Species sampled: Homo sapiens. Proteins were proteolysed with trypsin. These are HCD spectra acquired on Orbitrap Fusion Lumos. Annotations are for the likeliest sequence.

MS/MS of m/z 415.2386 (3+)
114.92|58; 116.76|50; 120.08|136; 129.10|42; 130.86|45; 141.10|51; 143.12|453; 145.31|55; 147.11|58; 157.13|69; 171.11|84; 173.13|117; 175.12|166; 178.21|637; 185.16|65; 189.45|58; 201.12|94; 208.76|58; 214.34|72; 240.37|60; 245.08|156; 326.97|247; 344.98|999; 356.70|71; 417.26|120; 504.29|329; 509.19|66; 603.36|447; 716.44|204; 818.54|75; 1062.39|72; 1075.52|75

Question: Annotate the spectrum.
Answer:
| m/z | ion |
|---|---|
| 175.12 | y1 |
| 417.26 | y2 |
| 504.29 | y3 |
| 603.36 | y4 |
| 716.44 | y5 |
| 171.11 | b2 |
| 143.12 | a2 |

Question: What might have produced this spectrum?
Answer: GIEDIIVSK(gg)R - almost certain, 99%

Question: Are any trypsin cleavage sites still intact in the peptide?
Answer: No missed sites.

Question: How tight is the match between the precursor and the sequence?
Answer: m/z (calc) = 415.2383; error = +0.6 ppm.

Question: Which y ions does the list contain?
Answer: y1, y2, y3, y4 and y5.